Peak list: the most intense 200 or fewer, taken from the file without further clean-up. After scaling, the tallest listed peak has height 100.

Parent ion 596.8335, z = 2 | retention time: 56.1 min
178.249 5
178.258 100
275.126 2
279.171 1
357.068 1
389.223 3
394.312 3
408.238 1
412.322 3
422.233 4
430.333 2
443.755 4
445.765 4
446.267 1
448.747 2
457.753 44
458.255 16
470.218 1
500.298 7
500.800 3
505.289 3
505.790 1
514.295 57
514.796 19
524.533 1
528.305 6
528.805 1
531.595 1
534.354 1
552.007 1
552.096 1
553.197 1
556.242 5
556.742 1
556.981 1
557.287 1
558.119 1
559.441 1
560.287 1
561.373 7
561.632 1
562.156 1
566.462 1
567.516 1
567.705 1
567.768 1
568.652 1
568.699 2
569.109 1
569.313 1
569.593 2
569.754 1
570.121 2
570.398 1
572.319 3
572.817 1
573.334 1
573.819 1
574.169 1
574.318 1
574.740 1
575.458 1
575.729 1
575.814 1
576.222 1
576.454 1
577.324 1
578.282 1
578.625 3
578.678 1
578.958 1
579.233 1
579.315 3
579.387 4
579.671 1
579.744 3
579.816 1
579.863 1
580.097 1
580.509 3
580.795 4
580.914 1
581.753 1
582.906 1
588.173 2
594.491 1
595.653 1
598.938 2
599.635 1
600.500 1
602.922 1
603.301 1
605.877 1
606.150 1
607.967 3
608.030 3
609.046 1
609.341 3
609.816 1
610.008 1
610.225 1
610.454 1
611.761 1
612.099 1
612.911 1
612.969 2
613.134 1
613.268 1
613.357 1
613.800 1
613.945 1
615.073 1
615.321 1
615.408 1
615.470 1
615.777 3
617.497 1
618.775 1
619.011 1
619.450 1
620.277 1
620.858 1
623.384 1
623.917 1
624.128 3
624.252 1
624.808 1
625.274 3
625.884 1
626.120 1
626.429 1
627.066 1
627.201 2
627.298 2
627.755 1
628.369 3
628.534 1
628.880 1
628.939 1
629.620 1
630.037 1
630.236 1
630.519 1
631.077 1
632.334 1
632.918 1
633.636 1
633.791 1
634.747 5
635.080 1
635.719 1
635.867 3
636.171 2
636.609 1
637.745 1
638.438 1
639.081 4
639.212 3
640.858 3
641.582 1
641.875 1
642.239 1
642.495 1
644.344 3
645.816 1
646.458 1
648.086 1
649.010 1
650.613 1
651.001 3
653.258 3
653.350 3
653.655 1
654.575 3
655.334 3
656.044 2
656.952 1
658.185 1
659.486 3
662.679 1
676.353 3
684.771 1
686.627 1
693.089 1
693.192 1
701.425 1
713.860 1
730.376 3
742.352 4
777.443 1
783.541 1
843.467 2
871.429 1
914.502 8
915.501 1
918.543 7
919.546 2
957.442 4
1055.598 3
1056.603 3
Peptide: HHREGLLAIF (99%)
Molecular formula: C55H85N17O13
Monoisotopic mass: 1191.6513 Da
Precursor mass error: +1.0 ppm
Cleavages seen: 6 of 9
Residues whose order the peaks leave open: R3-L6
Peak identities:
514.295 → b9^2
457.753 → b8^2
514.796 → b9^2+i
458.255 → b8^2+i
914.502 → b8
918.543 → y8
528.305 → y9^2
422.233 → b7^2
1055.598 → y9
505.289 → b9-H2O^2
730.376 → b6
1056.603 → y9+i
448.747 → b8-H2O^2
919.546 → y8+i
843.467 → b7
275.126 → b2
279.171 → y2
528.805 → y9^2+i
505.790 → b9-H2O^2+i
915.501 → b8+i

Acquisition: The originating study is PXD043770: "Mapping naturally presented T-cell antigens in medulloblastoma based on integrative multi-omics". The sample under study is from Homo sapiens. Conditions of this sample: material: brain tumor tissue; clinical group: medulloblastoma; extract: HLA class I immunoprecipitation (W6/32). Enzyme: none (no digestion step). Peptides were fragmented with CID and the spectra were recorded on Orbitrap Fusion Lumos.